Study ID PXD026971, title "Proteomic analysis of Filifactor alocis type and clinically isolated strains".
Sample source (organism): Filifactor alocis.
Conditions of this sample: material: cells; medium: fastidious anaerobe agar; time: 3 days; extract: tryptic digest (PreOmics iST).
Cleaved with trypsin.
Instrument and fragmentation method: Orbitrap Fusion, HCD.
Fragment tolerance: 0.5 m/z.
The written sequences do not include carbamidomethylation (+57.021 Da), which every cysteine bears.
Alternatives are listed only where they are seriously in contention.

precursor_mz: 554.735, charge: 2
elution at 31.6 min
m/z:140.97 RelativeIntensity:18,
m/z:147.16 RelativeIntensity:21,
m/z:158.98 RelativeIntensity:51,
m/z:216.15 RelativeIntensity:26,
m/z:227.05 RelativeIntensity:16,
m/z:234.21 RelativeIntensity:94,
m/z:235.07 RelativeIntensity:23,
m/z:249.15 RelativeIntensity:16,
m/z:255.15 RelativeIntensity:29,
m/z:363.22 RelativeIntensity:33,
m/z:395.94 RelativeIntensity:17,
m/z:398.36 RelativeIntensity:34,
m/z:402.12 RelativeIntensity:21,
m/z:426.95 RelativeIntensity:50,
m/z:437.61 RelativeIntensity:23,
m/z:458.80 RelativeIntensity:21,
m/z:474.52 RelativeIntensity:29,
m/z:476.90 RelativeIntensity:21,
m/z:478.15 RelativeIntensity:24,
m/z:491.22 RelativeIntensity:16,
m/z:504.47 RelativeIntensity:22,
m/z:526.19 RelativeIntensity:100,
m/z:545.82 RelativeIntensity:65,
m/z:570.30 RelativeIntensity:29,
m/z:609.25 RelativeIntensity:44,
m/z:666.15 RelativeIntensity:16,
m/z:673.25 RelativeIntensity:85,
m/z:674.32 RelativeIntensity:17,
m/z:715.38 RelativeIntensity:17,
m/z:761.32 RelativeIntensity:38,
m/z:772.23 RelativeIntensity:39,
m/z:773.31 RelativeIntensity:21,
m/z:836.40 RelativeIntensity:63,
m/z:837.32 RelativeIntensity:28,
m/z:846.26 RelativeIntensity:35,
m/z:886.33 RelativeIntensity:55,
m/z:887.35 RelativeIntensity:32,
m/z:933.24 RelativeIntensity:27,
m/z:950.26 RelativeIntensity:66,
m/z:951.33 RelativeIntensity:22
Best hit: GTNYM(ox)YESK 99%
Formula: C47H69N11O18S
Theoretical neutral mass: 1107.4543 Da
Backbone bonds with an ion: 7 of 8
Protein match: Copper amine oxidase domain protein (HMPREF0389_01225, D6GSY8)
Residues: 548-556
Marked peaks:
m/z:140.97 RelativeIntensity:18 label:b2-H2O,
m/z:147.16 RelativeIntensity:21 label:y1,
m/z:158.98 RelativeIntensity:51 label:b2,
m/z:216.15 RelativeIntensity:26 label:y2-H2O,
m/z:227.05 RelativeIntensity:16 label:none,
m/z:234.21 RelativeIntensity:94 label:y2,
m/z:235.07 RelativeIntensity:23 label:none,
m/z:249.15 RelativeIntensity:16 label:none,
m/z:255.15 RelativeIntensity:29 label:b3-H2O,
m/z:363.22 RelativeIntensity:33 label:y3,
m/z:395.94 RelativeIntensity:17 label:none,
m/z:398.36 RelativeIntensity:34 label:none,
m/z:402.12 RelativeIntensity:21 label:none,
m/z:426.95 RelativeIntensity:50 label:none,
m/z:437.61 RelativeIntensity:23 label:none,
m/z:458.80 RelativeIntensity:21 label:none,
m/z:474.52 RelativeIntensity:29 label:none,
m/z:476.90 RelativeIntensity:21 label:none,
m/z:478.15 RelativeIntensity:24 label:none,
m/z:491.22 RelativeIntensity:16 label:none,
m/z:504.47 RelativeIntensity:22 label:none,
m/z:526.19 RelativeIntensity:100 label:y4,
m/z:545.82 RelativeIntensity:65 label:p-H2O^2,
m/z:570.30 RelativeIntensity:29 label:none,
m/z:609.25 RelativeIntensity:44 label:none,
m/z:666.15 RelativeIntensity:16 label:none,
m/z:673.25 RelativeIntensity:85 label:y5,
m/z:674.32 RelativeIntensity:17 label:y5 M+1,
m/z:715.38 RelativeIntensity:17 label:none,
m/z:761.32 RelativeIntensity:38 label:none,
m/z:772.23 RelativeIntensity:39 label:none,
m/z:773.31 RelativeIntensity:21 label:none,
m/z:836.40 RelativeIntensity:63 label:y6,
m/z:837.32 RelativeIntensity:28 label:y6 M+1,
m/z:846.26 RelativeIntensity:35 label:none,
m/z:886.33 RelativeIntensity:55 label:none,
m/z:887.35 RelativeIntensity:32 label:none,
m/z:933.24 RelativeIntensity:27 label:y7-NH3,
m/z:950.26 RelativeIntensity:66 label:y7,
m/z:951.33 RelativeIntensity:22 label:y7 M+1